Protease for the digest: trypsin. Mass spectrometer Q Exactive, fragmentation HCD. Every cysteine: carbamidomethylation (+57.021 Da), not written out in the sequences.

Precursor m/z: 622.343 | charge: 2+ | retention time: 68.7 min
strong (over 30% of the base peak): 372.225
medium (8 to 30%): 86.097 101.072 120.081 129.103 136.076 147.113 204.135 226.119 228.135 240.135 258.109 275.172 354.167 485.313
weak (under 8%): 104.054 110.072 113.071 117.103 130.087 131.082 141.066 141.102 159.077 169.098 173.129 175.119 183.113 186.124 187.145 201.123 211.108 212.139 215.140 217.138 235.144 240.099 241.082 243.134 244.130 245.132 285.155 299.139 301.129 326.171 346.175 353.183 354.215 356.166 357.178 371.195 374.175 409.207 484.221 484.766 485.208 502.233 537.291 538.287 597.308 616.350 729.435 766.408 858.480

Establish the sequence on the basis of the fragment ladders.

A precursor at m/z 622.343 with charge 2+ means a neutral mass of 1242.671 Da.

y ions: C-terminus first, starting mass water plus a proton (19.018):
y1 147.113: +128.095 = K
y2 204.135: +57.022 = G
y3 275.172: +71.037 = A
y4 372.225: +97.053 = P
y5 485.313: +113.088 = L/I
y6 616.350: +131.037 = M
y7 729.435: +113.085 = L/I
y8 858.480: +129.045 = E
Beyond the last y ion, up to the whole peptide (MH+): 385.20 = a stretch that the mass alone does not identify

From these steps alone: [385.20 Da]ELMLPAGK. L stands for leucine or isoleucine, which have the same mass.

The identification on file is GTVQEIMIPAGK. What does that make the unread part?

GTVQ weighs 385.196, for the gap of 385.20.
The peptide's calculated mass is 1242.664 Da.

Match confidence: confident
Peak labels: {"immonium L/I": 86.097, "immonium Q": 101.072, "immonium M": 104.054, "y1-H2O": 129.103, "y1-NH3": 130.087, "a2": 131.082, "b2-H2O": 141.066, "PA-CO internal": 141.102, "y1": 147.113, "b2": 159.077, "PA internal": 169.098, "TV-CO internal": 173.129, "TV-H2O internal": 183.113, "y2-H2O": 186.124, "TV internal": 201.123, "y2": 204.135, "EI-CO internal": 215.140, "IM-CO internal": 217.138, "PAG internal": 226.119, "VQ internal": 228.135, "QE-H2O internal": 240.099, "b3-H2O": 240.135, "EI internal": 243.134, "IM internal": 245.132, "QE internal": 258.109, "y3": 275.172, "QEI-H2O internal": 353.183, "y4-H2O": 354.215, "EIM-H2O internal": 356.166, "VQE internal": 357.178, "QEI internal": 371.195, "y4": 372.225, "EIM internal": 374.175, "y9-H2O^2+": 484.766, "y5": 485.313, "QEIM internal": 502.233, "y6": 616.350, "y7": 729.435, "y8": 858.480}